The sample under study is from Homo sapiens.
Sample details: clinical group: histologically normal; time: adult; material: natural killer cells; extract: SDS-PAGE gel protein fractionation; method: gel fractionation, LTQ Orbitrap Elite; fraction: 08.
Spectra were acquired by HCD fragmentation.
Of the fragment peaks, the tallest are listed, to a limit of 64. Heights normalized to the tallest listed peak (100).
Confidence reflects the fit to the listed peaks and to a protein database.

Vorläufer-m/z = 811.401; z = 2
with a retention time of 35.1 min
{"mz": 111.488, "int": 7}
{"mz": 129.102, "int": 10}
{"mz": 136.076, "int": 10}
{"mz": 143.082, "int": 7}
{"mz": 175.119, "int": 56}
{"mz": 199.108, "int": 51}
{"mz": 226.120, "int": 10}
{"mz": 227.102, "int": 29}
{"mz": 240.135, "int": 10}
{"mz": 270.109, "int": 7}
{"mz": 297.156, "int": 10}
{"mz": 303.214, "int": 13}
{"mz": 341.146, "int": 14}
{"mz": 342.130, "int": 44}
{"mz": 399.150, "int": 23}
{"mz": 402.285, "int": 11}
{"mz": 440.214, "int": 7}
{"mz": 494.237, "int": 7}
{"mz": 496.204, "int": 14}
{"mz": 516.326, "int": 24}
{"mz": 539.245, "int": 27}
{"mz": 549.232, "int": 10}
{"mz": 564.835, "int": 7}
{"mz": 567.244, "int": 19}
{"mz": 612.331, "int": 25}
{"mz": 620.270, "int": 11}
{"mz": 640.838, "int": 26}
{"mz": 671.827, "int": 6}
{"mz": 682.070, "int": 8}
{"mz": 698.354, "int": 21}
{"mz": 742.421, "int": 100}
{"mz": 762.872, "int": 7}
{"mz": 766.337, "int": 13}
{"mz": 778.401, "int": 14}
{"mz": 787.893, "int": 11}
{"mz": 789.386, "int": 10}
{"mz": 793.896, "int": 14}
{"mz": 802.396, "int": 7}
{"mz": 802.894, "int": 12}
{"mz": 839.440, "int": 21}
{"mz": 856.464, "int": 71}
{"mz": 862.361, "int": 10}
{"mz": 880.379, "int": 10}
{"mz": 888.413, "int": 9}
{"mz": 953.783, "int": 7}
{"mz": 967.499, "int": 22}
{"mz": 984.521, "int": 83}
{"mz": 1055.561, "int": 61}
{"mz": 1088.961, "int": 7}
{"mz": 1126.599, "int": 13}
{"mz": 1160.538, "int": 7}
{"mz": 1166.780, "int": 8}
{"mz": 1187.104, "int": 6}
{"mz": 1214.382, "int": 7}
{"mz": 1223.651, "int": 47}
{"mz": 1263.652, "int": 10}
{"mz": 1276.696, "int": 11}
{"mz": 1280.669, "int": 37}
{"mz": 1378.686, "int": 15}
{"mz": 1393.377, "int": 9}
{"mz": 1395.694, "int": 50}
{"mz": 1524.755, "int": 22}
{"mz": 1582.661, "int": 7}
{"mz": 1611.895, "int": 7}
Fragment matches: y1+ 175.119 | y2+ 303.214 | y3+ 402.285 | y4+ 516.326 | y6+ 742.421 | y7+ 856.464 | y8+ 984.521 | y9+ 1055.561 | y10+ 1126.599 | y11+ 1223.651 | y11++ 612.331 | y12+ 1280.669 | y12++ 640.838 | y13+ 1395.694 | y13++ 698.354 | y14+ 1524.755 | y14++ 762.872 | b2+ 227.102 | b3+ 342.130 | b4+ 399.150 | b5+ 496.204 | b6+ 567.244 | b8+ 766.337 | b9+ 880.379 | y7-NH3+ 839.440 | y8-NH3+ 967.499 | y12-NH3+ 1263.652 | y13-NH3+ 1378.686 | b6-H2O+ 549.232 | b7-H2O+ 620.270 | b9-H2O+ 862.361 | a2+ 199.108 | a6+ 539.245 | p-H2O++ 802.396 | p-NH3++ 802.894 | internal AA 143.082 | internal GPA 226.120 | internal PAA 240.135 | internal DGP 270.109 | internal GPAA 297.156 | internal NPE 341.146 | internal PENV 440.214
Match: PEDGPAAQNPENVKR
Reliability: confident
Molecular formula: C67H108N22O25
Monoisotopic mass: 1620.7856 Da
Bond coverage: 13 of 14
Protein match: 2-oxoglutarate dehydrogenase complex component E1 (OGDH, Q02218)
Location: 886-900
Taxon: Homo sapiens